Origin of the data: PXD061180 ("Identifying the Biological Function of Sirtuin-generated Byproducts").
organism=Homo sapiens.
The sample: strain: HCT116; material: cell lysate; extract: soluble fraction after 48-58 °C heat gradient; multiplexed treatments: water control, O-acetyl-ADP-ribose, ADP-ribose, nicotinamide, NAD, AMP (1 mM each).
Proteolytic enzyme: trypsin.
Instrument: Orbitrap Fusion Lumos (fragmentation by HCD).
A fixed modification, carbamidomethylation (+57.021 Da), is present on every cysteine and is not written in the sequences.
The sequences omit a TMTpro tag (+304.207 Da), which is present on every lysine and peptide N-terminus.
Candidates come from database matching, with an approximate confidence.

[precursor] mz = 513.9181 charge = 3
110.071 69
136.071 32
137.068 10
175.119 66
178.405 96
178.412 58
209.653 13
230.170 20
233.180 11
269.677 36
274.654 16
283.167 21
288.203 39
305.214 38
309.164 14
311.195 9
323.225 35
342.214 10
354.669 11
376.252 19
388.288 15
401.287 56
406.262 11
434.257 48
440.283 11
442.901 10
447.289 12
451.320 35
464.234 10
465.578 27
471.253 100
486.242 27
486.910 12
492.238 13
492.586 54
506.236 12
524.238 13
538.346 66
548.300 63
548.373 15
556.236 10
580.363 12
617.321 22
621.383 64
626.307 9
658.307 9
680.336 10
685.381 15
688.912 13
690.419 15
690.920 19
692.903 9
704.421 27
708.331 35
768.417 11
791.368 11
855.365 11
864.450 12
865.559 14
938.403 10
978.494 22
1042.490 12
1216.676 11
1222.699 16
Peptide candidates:
* ENCM[Oxidation]M[Oxidation]HLLR - confident, 99%
PTMs: oxidation on M4 and oxidation on M5 | Theoretical neutral mass: 1538.7328 Da | Precursor error: -0.2 ppm | Matched intensity: 44% | Backbone bonds with an ion: 8 of 8 | Protein match: Active breakpoint cluster region-related protein (ABR, Q12979) | Measured neutral mass: 1538.732 Da | Residues the ladder does not order: none
Annotated peaks: {"imm H": 110.071, "y1": 175.119, "y4++": 269.677, "y2": 288.203, "intact tag": 305.214, "y3": 401.287, "a1": 406.262, "b1": 434.257, "parent-CH4SO+++": 492.586, "y4": 538.346, "b2": 548.300, "y5-CH4SO": 621.383, "a3": 680.336, "y5": 685.381, "b3": 708.331, "y6-CH4SO": 768.417, "b4-CH4SO": 791.368, "b4": 855.365, "b5-CH4SO": 938.403, "y8-CH4SO": 1042.490}